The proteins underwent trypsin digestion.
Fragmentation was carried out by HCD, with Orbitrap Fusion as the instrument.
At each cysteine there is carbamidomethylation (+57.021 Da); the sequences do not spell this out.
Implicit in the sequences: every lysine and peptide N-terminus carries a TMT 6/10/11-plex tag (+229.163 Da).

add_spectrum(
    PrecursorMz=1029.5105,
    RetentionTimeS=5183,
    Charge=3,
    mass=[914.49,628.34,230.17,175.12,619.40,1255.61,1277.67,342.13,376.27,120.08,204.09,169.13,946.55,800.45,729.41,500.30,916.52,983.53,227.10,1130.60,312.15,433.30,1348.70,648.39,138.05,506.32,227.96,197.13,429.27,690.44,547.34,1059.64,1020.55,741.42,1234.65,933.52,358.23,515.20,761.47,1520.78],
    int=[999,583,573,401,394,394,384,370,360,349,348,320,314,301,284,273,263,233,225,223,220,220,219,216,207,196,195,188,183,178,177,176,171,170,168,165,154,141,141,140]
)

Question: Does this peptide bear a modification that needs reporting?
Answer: No, nothing to report.

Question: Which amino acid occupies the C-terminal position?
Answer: It is arginine (R).

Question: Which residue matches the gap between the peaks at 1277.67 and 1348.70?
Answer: Observed difference: 71.03. Matching residue: alanine (A). Residue mass: 71.04.

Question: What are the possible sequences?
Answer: QAAQTANPEDPVDTAAFFQNLPENLR
Chance of being right: 90%

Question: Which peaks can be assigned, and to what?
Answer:
mz,ion
120.08,imm. F
169.13,internal PV-CO
175.12,y1
197.13,internal PV
227.10,internal PE
230.17,tag ion
312.15,internal DPV
342.13,internal PED
358.23,b1
429.27,b2
500.30,b3
628.34,y5
729.41,b5
741.42,y6
800.45,b6
914.49,b7
983.53,y8
1130.60,y9
1255.61,b10
1277.67,y10
1348.70,y11
1520.78,y13

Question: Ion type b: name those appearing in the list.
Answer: b1, b2, b3, b5, b6, b7 and b10.

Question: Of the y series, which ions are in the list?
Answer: y1, y5, y6, y8, y9, y10, y11 and y13.

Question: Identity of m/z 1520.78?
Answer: The ion y13 gives the peak at m/z 1520.78; it corresponds to the last 13 residues (TAAFFQNLPENLR), charge 1+.